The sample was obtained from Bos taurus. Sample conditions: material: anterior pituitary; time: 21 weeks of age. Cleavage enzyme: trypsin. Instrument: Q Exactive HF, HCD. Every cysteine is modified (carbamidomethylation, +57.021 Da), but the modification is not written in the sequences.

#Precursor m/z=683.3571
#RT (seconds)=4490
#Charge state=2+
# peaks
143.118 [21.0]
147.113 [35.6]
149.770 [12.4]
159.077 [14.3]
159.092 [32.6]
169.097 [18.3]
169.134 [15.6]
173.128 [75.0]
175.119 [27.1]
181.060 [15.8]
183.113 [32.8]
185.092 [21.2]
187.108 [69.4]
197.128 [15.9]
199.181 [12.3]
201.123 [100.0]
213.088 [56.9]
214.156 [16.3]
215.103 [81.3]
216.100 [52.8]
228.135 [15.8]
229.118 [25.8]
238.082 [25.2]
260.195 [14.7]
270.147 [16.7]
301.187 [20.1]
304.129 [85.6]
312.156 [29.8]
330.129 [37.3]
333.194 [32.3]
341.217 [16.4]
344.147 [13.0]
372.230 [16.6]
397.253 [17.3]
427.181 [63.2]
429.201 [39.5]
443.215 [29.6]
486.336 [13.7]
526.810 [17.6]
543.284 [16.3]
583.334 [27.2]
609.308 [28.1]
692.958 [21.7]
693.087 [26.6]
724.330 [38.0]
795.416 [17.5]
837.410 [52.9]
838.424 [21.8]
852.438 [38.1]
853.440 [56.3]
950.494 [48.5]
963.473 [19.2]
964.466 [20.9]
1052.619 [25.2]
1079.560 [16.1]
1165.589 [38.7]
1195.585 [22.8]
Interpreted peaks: [(201.12, "b2"), (173.13, "a2"), (837.41, "y6"), (950.49, "y7"), (1165.59, "y9"), (724.33, "y5"), (147.11, "y1"), (183.11, "b2-H2O"), (159.09, "immonium W"), (333.19, "y2"), (609.31, "y4"), (270.15, "b3-H2O")]
What it could be:
1. VTSQLIDFEWK | confident
Modified residues: none | Elemental formula: C64H96N14O19 | Explained intensity: 30% | Bonds covered: 7 of 10 | Protein: COMM domain-containing protein 6 (COMMD6, Q2KIY0) | Position in protein: 15-25 | Species: Bos taurus | Neutral mass: 1364.700 Da | Residues whose order the peaks leave open: V1-T2, S3-Q4, F8-E9